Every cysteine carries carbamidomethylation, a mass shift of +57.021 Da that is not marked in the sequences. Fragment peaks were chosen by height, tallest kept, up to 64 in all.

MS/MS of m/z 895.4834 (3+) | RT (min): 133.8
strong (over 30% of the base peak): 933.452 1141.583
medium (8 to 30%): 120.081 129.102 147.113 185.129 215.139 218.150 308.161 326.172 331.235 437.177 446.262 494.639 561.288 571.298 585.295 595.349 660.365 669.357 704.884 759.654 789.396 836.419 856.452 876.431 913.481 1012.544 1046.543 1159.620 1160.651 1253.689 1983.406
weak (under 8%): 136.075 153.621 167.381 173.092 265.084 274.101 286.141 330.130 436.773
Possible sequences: {"GRELADTLGVELTAVLLGSEVDDLAK": "99%"}
PTMs: none | Theoretical neutral mass: 2683.4280 Da | Explained intensity: 71% | Cleavages seen: 14 of 25 | Residues the ladder does not order: G1-L8, L12-V15, E20-V21
Peak identities:
ion	m/z
y1	147.113
y2	218.150
y3	331.235
y4	446.262
y5	561.288
y7	789.396
y8	876.431
y9	933.452
y10	1046.543
y11	1159.620
b8	856.452
b9	913.481
b10	1012.544
b11	1141.583
b11 2+	571.298
y1-H2O	129.102
b13-H2O 2+	669.357
b14-H2O 2+	704.884
internal TA	173.092
internal LA	185.129
internal TL	215.139
internal GVE	286.141
internal VDD	330.130

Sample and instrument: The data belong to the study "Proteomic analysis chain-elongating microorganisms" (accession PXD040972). A chain-elongating enrichment culture dominated by Clostridium kluyveri was grown in batch bioreactors with ethanol as the only substrate (or with added acetate or butyrate) to test whether the catabolic stoichiometry shifts, for example to direct ethanol-to-hexanoate conversion. Whole-cell shotgun proteomics compared biomass from the inoculum with samples taken at the start of later metabolic phases of the ethanol-only batch, each injected in technical replicate. Sample details: organism: Clostridium kluyveri-dominated enrichment culture; material: cell pellet; medium: mineral medium. The digestion used trypsin. Instrument and fragmentation method: Q Exactive, HCD.